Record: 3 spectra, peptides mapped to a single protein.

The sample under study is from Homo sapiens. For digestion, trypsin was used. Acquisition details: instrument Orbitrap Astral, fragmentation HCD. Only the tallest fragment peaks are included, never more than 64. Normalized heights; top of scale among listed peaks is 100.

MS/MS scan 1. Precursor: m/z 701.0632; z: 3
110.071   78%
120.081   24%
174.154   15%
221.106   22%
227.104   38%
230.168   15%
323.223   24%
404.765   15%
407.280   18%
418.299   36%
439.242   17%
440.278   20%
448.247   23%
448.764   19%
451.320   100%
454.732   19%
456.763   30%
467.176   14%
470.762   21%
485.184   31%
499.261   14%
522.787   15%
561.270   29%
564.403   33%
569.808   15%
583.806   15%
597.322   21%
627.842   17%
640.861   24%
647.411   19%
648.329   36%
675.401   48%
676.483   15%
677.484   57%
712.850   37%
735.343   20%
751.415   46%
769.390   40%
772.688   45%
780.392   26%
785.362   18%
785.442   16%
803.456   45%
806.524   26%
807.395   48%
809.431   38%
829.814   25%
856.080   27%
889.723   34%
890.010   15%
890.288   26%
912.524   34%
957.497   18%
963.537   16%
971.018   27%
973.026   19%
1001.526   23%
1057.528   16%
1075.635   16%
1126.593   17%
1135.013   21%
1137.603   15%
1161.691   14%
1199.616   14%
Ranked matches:
1. (tmtpro)-IQEQHPEEELIK(tmtpro) (confidence 99%)
Fragment annotation:
mz,ion
110.07,H immonium
418.30,b1
451.32,y1
470.76,b5^2
485.18,internal PEEE
564.40,y2
583.81,b7^2
640.86,y8-H2O^2
647.41,a3
648.33,b8^2
675.40,b3
677.48,y3
712.85,b9^2
769.39,b10^2
785.44,b4-H2O
803.46,b4
806.52,y4

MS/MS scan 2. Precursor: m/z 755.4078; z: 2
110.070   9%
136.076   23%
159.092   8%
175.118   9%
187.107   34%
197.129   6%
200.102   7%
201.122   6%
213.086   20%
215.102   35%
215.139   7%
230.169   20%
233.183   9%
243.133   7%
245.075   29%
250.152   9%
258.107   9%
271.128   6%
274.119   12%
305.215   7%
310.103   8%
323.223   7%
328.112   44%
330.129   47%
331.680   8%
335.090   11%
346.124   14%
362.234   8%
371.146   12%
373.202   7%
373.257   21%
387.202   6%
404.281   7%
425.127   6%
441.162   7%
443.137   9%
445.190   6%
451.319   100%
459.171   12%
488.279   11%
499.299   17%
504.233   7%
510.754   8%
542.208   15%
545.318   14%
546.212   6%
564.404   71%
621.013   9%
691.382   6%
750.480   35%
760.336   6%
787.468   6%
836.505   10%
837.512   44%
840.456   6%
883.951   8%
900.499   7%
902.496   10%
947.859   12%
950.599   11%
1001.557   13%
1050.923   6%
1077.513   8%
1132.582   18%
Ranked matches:
1. DVDETISWIK(tmtpro) (confidence 99%)
Fragment annotation:
mz,ion
159.09,W immonium
187.11,a2
197.13,internal TI-H2O
201.12,internal IS
215.10,b2
215.14,internal TI
245.08,internal DE
274.12,internal SW
305.22,cleaved tag
328.11,internal DET-H2O
330.13,b3
346.12,internal DET
387.20,internal ISW
441.16,b4-H2O
445.19,internal VDET
451.32,y1
459.17,b4
542.21,b5-H2O
564.40,y2
750.48,y3
760.34,b7
837.51,y4
950.60,y5

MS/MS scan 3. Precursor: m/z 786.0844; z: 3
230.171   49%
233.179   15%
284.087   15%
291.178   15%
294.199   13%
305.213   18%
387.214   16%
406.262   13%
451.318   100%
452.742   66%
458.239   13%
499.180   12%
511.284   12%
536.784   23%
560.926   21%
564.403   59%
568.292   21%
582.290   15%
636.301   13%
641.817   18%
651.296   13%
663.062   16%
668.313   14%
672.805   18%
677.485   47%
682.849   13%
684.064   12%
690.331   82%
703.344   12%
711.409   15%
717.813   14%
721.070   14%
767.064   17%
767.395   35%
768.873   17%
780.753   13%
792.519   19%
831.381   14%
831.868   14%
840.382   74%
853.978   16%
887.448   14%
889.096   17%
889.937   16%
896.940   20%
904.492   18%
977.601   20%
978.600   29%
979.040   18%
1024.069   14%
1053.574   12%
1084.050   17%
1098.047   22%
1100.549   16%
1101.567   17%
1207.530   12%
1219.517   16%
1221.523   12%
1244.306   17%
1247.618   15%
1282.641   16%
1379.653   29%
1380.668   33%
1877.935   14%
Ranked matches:
1. (tmtpro)-DRVNDVC(cam)TN(deam)GQDLIK(tmtpro) (confidence 98%)
Fragment annotation:
mz,ion
305.21,cleaved tag
451.32,y1
452.74,b5^2
564.40,y2
582.29,b7^2
677.49,y3
690.33,b9^2
792.52,y4
831.38,b12-H2O^2
831.87,b12-NH3^2
840.38,b12^2
887.45,b5-NH3
896.94,b13^2
904.49,b5
977.60,y6
1247.62,b8-NH3
1379.65,b9
1380.67,b9 iso1

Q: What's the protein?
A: Spectrin alpha chain, non-erythrocytic 1 (SPTAN1, Q13813).